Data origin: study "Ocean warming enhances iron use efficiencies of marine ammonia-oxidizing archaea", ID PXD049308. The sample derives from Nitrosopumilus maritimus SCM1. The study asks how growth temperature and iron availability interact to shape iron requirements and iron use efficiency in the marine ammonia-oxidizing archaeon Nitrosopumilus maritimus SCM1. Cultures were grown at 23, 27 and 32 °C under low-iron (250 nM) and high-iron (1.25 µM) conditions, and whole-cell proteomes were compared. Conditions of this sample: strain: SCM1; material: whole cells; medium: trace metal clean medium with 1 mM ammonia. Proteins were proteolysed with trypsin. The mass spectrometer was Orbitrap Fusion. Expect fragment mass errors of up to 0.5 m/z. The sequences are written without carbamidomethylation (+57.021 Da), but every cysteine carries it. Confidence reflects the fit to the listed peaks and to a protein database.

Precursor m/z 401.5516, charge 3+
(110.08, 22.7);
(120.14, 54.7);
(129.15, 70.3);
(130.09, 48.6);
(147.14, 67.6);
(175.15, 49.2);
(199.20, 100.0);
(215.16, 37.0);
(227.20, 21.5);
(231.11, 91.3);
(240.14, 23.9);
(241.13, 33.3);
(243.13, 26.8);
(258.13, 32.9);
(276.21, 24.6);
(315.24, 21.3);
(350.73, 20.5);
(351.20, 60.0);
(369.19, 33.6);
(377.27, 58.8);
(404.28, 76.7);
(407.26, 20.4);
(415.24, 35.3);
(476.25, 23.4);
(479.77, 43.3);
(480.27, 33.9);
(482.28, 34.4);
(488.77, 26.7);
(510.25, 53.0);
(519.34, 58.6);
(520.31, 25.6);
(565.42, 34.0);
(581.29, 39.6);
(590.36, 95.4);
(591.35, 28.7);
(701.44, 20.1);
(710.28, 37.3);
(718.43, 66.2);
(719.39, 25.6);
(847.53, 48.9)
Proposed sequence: LLEEQADTKR (99%)
Molecular formula: C50H87N15O19
Theoretical neutral mass: 1201.6303 Da
Matched intensity: 41%
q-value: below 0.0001
Protein match: A-type ATP synthase subunit I (Nmar_1693, A9A2R2)
Residues: 115-124
Neutral mass: 1201.633 Da
Ion assignments: y1 (175.15) | a2 (199.20) | b2 (227.20) | y6+++ (240.14) | b4++ (243.13) | y6-H2O++ (350.73) | y3 (404.28) | y8++ (488.77) | y4 (519.34) | y4 13C (520.31) | y5 (590.36) | y5 13C (591.35) | y6-NH3 (701.44) | y6 (718.43) | y6 13C (719.39) | y7 (847.53)